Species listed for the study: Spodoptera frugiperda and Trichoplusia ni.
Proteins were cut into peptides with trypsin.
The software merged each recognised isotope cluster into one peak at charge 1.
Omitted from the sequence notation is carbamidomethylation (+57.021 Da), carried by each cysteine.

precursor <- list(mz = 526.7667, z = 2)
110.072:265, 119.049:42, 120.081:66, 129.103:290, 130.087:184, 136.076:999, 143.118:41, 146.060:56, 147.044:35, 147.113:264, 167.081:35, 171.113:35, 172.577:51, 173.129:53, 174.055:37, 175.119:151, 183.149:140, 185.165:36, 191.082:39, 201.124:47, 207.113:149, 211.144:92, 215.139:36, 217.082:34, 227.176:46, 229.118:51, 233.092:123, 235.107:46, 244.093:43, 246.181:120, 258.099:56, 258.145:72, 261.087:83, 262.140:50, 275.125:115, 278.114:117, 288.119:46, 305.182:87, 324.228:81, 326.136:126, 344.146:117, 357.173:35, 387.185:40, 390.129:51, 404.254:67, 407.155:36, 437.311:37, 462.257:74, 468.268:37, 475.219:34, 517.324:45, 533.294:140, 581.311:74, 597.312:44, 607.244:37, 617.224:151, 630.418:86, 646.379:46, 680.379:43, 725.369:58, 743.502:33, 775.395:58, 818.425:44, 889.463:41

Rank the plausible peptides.
YNELASEVK (confident)

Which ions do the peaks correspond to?
y1+ = 147.113, y2+ = 246.181, y4+ = 462.257, y5+ = 533.294, y6+ = 646.379, y8+ = 889.463, b2+ = 278.114, b3+ = 407.155, y1-H2O+ = 129.103, y1-NH3+ = 130.087, y5-H2O++ = 258.145, b2-NH3+ = 261.087, b3-NH3+ = 390.129, internal-ASE = 288.119, internal-ASEV = 387.185, Y immonium = 136.076

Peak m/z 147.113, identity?
m/z 147.113 is assigned as y1+, that is, the last residue (K), charge 1+.

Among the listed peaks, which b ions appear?
b2 and b3.

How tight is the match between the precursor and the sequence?
The theoretical value, m/z 526.7666, yields a relative error of +0.2 ppm.

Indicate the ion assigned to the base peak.
The signal at m/z 136.076 is annotated Y immonium: the immonium ion of tyrosine.